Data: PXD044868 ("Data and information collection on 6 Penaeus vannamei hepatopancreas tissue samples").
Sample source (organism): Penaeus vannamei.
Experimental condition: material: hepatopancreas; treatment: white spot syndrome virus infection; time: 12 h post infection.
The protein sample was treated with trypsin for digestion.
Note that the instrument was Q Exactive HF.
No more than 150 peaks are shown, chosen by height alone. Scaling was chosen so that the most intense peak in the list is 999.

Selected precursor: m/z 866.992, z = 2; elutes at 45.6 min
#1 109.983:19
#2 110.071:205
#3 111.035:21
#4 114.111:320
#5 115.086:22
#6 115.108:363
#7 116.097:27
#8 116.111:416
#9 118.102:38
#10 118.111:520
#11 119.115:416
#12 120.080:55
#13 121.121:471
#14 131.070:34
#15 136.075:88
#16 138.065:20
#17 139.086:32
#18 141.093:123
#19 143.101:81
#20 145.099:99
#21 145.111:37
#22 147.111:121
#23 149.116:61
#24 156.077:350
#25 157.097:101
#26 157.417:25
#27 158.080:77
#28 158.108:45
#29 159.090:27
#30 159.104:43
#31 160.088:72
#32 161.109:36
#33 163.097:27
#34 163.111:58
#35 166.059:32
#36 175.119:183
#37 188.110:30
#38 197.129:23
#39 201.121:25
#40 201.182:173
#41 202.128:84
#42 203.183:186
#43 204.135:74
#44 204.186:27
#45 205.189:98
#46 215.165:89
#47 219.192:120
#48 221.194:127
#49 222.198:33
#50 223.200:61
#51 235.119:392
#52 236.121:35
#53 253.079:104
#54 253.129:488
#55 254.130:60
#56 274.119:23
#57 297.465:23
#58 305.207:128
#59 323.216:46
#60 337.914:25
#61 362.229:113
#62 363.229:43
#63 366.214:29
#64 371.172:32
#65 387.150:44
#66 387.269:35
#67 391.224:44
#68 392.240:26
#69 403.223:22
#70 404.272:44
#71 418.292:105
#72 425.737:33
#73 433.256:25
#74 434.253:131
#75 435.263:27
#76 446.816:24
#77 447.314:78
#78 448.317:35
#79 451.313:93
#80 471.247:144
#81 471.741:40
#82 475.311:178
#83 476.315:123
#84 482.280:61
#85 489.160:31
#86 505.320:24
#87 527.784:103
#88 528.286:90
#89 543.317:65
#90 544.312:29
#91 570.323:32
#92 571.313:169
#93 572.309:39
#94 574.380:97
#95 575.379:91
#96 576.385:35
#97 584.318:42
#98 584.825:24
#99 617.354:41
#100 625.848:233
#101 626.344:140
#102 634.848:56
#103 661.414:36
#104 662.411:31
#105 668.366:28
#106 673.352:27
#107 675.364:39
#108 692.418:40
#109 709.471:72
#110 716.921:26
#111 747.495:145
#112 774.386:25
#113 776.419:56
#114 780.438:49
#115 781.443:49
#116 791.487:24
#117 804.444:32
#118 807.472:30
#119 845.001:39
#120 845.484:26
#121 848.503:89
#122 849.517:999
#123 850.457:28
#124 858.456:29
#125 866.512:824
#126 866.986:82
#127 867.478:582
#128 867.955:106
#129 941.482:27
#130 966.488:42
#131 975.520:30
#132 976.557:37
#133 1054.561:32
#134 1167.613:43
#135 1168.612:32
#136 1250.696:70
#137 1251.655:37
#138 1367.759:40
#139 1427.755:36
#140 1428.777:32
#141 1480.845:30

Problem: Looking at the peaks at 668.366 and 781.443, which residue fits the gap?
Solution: The spacing comes out at 113.077. That corresponds to leucine or isoleucine (L/I), residue mass 113.084.

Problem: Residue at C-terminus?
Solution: It is histidine (H).

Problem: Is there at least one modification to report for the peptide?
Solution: Yes. Modification entry: an iTRAQ 8-plex tag on the N-terminus and carbamidomethylation on C5.

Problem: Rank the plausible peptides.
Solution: [+304.2054]-EHPIC[+57.0215]IITVLPH
Probability: 99%

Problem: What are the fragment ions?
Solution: 110.071 imm(H); 114.111 reporter ion; 115.108 reporter ion; 116.111 reporter ion; 118.102 reporter ion; 118.111 reporter ion; 119.115 reporter ion; 121.121 reporter ion; 138.065 y1-H2O; 156.077 y1; 235.119 y2-H2O; 236.121 y2-H2O M+1; 253.129 y2; 254.130 y2 M+1; 366.214 y3; 371.172 int PIC[+57.0215]; 434.253 b1; 527.784 b6++; 528.286 b6++ M+1; 543.317 a2; 571.313 b2; 584.318 b7++; 584.825 b7++ M+1; 625.848 b8-H2O++; 626.344 b8-H2O++ M+1; 634.848 b8++; 668.366 b3; 780.438 b11-H2O++; 781.443 b4; 866.986 precursor++; 941.482 b5; 1054.561 b6; 1250.696 b8-H2O; 1367.759 b9; 1480.845 b10

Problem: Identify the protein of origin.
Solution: protein disulfide-isomerase (C7M84_017214, A0A3R7P9X4), residues 220 to 231; number of other genes with the same peptide: 1.